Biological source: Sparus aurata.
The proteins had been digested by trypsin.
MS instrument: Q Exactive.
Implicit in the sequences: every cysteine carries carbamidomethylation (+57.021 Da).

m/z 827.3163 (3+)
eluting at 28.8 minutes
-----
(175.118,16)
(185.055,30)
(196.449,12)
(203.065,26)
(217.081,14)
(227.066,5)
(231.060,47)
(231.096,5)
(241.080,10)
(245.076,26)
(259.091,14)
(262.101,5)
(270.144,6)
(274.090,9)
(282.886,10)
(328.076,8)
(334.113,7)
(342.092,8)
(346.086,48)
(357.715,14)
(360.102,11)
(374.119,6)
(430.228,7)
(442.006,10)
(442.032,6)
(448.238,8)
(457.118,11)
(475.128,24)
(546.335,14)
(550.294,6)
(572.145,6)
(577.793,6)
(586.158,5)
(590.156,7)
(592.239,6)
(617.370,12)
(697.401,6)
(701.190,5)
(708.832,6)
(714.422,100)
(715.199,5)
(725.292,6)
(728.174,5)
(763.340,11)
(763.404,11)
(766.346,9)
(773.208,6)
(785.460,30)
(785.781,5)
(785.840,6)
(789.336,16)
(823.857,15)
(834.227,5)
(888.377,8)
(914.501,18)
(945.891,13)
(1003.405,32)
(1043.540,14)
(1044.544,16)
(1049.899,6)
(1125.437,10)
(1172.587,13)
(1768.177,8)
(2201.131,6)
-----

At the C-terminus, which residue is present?
That is arginine (R).

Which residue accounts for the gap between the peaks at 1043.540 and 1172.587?
Subtraction gives 129.047, which matches the residue mass of glutamate (E) (129.043).

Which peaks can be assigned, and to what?
y1 +R 175.118; y5 546.335; y6 +A 617.370; y7 +P 714.422; y7^2 357.715; y8 +A 785.460; y9 +E 914.501; y10 +E 1043.540; y11 +E 1172.587; y13^2 +DE 708.832; y14^2 +D 766.346; y15^2 +D 823.857; y16^2 +E 888.377; y17^2 +D 945.891; y18^2 +D 1003.405; y20^2 +DE 1125.437; b2 +DD 231.060; b3 +D 346.086; b4 +E 475.128; b5 +D 590.156; b7 +DE 834.227; y7-NH3 697.401; y11-H2O^2 577.793; b3-H2O 328.076; b4-H2O 457.118; b5-H2O 572.145; a2 203.065; DE-CO internal 217.081; DE-H2O internal 227.066; EE-CO internal 231.096; EE-H2O internal 241.080; DE internal 245.076; EE internal 259.091; PAT internal 270.144; DDE-H2O internal 342.092; DDE internal 360.102; DEE internal 374.119; y10 13C 1044.544

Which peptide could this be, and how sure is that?
1) DDDEDDEDDDEEEEAPATAAKR | confident

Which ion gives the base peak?
The peak at m/z 714.422 is the ion y7, which here means the last 7 residues (PATAAKR), charge 1+.

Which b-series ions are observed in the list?
b2, b3, b4, b5 and b7.

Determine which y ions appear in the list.
y1, y5, y6, y7, y8, y9, y10, y11, y13, y14, y15, y16, y17, y18 and y20.